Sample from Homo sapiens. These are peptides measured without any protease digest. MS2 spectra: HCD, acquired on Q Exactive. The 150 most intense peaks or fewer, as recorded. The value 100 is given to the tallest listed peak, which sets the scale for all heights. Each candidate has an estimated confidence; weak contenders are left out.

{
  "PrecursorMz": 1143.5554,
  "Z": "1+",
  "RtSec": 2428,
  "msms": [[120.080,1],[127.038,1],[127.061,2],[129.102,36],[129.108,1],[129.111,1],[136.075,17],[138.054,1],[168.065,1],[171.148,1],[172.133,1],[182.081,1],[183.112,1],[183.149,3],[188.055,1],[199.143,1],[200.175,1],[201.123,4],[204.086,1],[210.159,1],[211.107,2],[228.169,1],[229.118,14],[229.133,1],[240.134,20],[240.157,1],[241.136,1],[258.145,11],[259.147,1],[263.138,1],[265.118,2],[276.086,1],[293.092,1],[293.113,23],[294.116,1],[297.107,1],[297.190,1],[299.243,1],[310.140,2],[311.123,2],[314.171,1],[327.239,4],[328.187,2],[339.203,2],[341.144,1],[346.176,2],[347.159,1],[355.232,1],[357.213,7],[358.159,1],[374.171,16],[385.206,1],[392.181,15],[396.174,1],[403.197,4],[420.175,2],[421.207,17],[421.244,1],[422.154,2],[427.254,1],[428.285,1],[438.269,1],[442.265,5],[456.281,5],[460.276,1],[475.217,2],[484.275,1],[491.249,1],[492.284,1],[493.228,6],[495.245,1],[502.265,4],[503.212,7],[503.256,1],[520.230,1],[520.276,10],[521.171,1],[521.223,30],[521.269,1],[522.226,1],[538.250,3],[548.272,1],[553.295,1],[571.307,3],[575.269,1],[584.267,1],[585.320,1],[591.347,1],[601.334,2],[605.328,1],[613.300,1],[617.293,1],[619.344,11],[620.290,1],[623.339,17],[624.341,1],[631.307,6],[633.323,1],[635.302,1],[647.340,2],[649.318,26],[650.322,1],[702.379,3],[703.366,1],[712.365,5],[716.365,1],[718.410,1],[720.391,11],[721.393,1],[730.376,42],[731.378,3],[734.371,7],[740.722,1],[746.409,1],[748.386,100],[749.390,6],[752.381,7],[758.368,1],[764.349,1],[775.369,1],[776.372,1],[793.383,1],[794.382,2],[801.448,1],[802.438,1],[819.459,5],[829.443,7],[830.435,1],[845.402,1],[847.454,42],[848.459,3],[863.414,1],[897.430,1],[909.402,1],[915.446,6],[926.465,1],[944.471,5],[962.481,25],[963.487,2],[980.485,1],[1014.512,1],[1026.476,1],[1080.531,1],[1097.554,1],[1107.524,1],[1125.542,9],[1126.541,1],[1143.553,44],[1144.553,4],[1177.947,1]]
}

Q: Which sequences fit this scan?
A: EVYEKVVDY
Posterior probability: 99%

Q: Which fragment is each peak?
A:
182.08	y1
297.11	y2
396.17	y3
495.25	y4
623.34	y5
752.38	y6
915.45	y7
1014.51	y8
229.12	b2
392.18	b3
521.22	b4
649.32	b5
748.39	b6
847.45	b7
962.48	b8
605.33	y5-H2O
734.37	y6-H2O
897.43	y7-H2O
503.21	b4-H2O
631.31	b5-H2O
730.38	b6-H2O
829.44	b7-H2O
830.44	b7-NH3
944.47	b8-H2O
201.12	a2
493.23	a4
720.39	a6
819.46	a7
1125.54	prec-H2O
1143.55	prec
171.15	internal VV-CO
199.14	internal VV
200.18	internal KV-CO
228.17	internal KV
240.13	internal EK-H2O
258.15	internal EK
263.14	internal VY
265.12	internal YE-CO
293.11	internal YE
314.17	internal VVD
327.24	internal KVV
339.20	internal EKV-H2O
357.21	internal EKV
403.20	internal YEK-H2O
421.21	internal YEK
442.27	internal KVVD
456.28	internal EKVV
520.28	internal VYEK
136.08	imm Y
241.14	internal EK-H2O 13C
259.15	internal EK 13C
294.12	internal YE 13C
522.23	b4 13C
624.34	y5 13C
650.32	b5 13C
721.39	a6 13C
731.38	b6-H2O 13C
749.39	b6 13C
848.46	b7 13C
963.49	b8 13C
1126.54	prec-H2O 13C
1144.55	prec 13C

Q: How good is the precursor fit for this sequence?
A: Computed m/z 1143.5568, giving -1.3 ppm error.

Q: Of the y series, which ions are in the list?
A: y1, y2, y3, y4, y5, y6, y7 and y8.

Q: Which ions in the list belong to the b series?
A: b2, b3, b4, b5, b6, b7 and b8.

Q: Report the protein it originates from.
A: Zinc finger protein 292 (ZNF292, O60281), residues 477 to 485.